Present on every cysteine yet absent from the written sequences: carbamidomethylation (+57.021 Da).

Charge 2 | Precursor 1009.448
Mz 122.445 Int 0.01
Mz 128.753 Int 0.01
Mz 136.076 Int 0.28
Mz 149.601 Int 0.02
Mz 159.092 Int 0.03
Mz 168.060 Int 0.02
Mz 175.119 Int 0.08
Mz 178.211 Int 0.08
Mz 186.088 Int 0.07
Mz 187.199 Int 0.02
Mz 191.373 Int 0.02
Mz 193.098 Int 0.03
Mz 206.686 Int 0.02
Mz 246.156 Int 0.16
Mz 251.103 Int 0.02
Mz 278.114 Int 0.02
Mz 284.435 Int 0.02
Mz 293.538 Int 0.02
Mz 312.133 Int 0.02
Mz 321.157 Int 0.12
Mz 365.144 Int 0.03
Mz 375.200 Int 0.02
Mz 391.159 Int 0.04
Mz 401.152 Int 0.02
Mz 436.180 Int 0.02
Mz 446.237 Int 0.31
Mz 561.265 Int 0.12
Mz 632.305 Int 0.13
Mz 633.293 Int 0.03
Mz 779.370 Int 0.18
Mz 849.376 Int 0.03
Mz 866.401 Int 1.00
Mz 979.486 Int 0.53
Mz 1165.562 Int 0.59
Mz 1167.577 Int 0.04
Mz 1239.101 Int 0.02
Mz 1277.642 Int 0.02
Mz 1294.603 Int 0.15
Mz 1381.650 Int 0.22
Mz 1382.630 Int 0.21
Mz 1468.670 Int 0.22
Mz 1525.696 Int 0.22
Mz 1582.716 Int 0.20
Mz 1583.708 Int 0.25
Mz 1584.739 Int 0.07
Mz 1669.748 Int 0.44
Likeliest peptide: AGGYSGGSSEWISFADAEAR
Reliability: 99%
Modifications: none | Formula: C87H124N24O32 | Calculated monoisotopic mass: 2016.8813 Da | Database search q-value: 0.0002 | Protein: Replication protein A subunit (LOC113498438, A0A7E5W1Q7) | Position in protein: 417-436 | Order taken from the database: A1-G3
Peak annotations: Imm-Y 136.076, Imm-W 159.092, y1+ 175.119, b3+ 186.088, y2+ 246.156, YS internal 251.103, GGY internal 278.114, GGYS internal 365.144, y3+ 375.200, b5+ 436.180, y4+ 446.237, y5+ 561.265, y6+ 632.305, y7+ 779.370, y8-NH3+ 849.376, y8+ 866.401, y9+ 979.486, y10+ 1165.562, y11+ 1294.603, y12+ 1381.650, y13+ 1468.670, y14+ 1525.696, y15+ 1582.716, y15+ isotope 1583.708, y16+ 1669.748

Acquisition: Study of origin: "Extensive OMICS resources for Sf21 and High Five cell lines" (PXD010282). Organisms in this study: Spodoptera frugiperda and Trichoplusia ni. Recorded for this sample: strain: High Five; material: cells; extract: tryptic peptides, high pH reversed-phase prefractionated; method: MaxQuant Andromeda peak list, HCD FTMS. enzyme=trypsin. The peak lists were processed by MaxQuant, which moves fragments of known charge to their 1+ m/z.